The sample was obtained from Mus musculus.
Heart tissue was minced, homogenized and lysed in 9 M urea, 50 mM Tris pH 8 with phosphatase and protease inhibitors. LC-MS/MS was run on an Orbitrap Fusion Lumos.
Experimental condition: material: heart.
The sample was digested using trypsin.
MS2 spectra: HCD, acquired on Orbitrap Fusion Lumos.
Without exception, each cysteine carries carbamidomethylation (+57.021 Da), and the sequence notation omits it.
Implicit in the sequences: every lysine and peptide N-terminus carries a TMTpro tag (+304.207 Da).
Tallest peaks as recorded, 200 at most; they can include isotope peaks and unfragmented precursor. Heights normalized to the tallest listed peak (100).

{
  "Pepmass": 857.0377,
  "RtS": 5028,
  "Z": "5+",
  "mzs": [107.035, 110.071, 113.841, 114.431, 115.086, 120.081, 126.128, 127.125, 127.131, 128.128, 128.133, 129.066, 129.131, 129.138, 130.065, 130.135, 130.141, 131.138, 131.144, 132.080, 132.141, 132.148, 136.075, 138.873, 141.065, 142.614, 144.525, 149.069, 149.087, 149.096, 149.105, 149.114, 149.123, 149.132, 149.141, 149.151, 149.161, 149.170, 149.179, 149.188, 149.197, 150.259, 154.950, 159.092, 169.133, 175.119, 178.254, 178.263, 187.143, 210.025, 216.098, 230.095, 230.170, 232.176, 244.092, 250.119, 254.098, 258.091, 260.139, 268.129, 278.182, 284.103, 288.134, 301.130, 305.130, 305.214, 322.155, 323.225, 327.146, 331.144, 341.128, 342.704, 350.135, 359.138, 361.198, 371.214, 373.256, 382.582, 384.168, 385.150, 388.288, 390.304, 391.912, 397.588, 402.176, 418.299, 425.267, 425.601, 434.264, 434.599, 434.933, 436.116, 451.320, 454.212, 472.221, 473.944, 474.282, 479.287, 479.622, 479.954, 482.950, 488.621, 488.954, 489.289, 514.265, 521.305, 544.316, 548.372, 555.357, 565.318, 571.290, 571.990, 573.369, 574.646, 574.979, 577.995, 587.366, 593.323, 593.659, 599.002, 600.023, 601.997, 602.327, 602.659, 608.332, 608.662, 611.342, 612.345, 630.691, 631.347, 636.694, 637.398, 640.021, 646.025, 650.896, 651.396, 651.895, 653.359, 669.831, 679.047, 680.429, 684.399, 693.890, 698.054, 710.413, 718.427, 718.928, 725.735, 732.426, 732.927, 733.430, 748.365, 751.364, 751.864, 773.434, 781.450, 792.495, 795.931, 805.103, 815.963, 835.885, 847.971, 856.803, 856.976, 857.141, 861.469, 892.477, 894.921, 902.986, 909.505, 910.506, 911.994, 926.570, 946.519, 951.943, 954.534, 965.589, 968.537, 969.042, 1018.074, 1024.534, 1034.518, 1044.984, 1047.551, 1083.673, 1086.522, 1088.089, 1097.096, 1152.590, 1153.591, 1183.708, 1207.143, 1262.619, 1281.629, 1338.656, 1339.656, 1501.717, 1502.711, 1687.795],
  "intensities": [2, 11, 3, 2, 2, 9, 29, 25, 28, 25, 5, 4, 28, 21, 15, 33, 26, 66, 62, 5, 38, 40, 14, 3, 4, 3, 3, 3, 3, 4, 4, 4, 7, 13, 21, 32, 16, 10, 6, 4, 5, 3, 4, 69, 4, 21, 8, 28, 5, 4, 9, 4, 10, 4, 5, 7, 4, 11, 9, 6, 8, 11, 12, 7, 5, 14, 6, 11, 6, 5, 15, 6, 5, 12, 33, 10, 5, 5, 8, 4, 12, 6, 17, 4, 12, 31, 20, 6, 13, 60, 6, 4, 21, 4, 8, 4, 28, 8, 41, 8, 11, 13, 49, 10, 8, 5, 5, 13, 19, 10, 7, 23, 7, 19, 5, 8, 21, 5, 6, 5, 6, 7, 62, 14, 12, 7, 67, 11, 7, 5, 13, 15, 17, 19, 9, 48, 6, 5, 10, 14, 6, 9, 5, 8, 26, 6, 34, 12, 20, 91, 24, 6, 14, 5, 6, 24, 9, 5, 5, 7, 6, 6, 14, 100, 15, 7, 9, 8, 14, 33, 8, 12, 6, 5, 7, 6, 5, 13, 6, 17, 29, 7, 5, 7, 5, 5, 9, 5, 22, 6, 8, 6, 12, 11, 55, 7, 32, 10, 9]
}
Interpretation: IHEGKQYPCTLVGTWNTWYGEQDQAVHLWR (prob. 99%)
Chemical formula: C183[13C]14H288N48[15N]4O53S
Calculated mass: 4280.1511 Da
Precursor error: +0.2 ppm
Share of listed intensity explained: 62%
Backbone bonds with an ion: 29 of 29
Protein match: Protein NipSnap homolog 2 (Nipsnap2, O55126)
Protein's organism: Mus musculus
Neutral mass: 4280.152 Da
Ion assignments: Imm-H = 110.07 | reporter ion = 126.13 | reporter ion = 127.13 | reporter ion = 127.13 | reporter ion = 128.13 | reporter ion = 128.13 | reporter ion = 129.13 | reporter ion = 129.14 | reporter ion = 130.14 | reporter ion = 130.14 | reporter ion = 131.14 | reporter ion = 131.14 | reporter ion = 132.14 | reporter ion = 132.15 | Imm-Y = 136.08 | Imm-W = 159.09 | y1+ = 175.12 | internal-NT = 216.10 | internal-PC-CO = 230.10 | internal-QD = 244.09 | internal-PC = 258.09 | internal-TW-CO = 260.14 | b2++ = 278.18 | internal-TW = 288.13 | internal-WN = 301.13 | whole tag = 305.21 | internal-PCT-H2O = 341.13 | b3++ = 342.70 | internal-YGE = 350.14 | internal-PCT = 359.14 | y2+ = 361.20 | b4++ = 371.21 | internal-TWN-H2O = 384.17 | a1+ = 390.30 | b5+++ = 391.91 | internal-TWN = 402.18 | b1+ = 418.30 | b6+++ = 434.60 | b6+++ M+1 = 434.93 | internal-PCTL = 472.22 | y3+ = 474.28 | b7+++ = 488.95 | b7+++ M+1 = 489.29 | b8+++ = 521.31 | b2+ = 555.36 | internal-PCTLV = 571.29 | b9+++ = 574.65 | b9+++ M+1 = 574.98 | b5++ = 587.37 | b10+++ = 608.33 | b10+++ M+1 = 608.66 | y4+ = 611.34 | y4+ M+1 = 612.35 | b11+++ = 646.03 | b6++ = 651.40 | b6++ M+1 = 651.90 | y11++ = 669.83 | b12+++ = 679.05 | b3+ = 684.40 | b13+++ = 698.05 | y5+ = 710.41 | b7++ = 732.93 | b7++ M+1 = 733.43 | y12++ = 751.36 | y12++ M+1 = 751.86 | y6+ = 781.45 | y13-NH3++ = 835.89 | b9++ = 861.47 | y7-NH3+ = 892.48 | y14++ = 894.92 | b10-H2O++ = 902.99 | y7+ = 909.51 | y7+ M+1 = 910.51 | b10++ = 911.99 | y15++ = 951.94 | b11++ = 968.54 | b11++ M+1 = 969.04 | b12++ = 1018.07 | y8+ = 1024.53 | y16++ = 1044.98 | b14-H2O++ = 1088.09 | b14++ = 1097.10 | y9+ = 1152.59 | y9+ M+1 = 1153.59 | y10+ = 1281.63 | y11+ = 1338.66 | y11+ M+1 = 1339.66 | y12+ = 1501.72 | y12+ M+1 = 1502.71 | y13+ = 1687.80